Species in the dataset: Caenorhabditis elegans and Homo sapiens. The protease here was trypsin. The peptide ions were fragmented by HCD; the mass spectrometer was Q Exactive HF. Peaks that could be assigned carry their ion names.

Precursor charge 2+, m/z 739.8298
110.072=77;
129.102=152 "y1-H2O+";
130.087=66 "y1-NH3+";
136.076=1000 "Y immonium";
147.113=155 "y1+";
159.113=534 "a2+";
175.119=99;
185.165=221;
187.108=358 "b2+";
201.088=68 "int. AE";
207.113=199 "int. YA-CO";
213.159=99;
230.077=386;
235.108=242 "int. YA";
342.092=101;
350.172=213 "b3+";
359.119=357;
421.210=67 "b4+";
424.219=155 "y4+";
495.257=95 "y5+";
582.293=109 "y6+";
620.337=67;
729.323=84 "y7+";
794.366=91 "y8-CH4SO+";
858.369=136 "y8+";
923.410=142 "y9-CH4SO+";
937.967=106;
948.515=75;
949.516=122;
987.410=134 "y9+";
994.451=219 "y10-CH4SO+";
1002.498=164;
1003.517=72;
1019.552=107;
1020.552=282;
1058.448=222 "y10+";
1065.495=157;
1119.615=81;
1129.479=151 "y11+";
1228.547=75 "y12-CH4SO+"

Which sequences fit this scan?
SVYAAEEM(+15.99)SAGGYK, 0.99

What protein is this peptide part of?
Cysteine-rich protein 1 (mlp-1, Q9GP96, Caenorhabditis elegans), residues 17 to 30.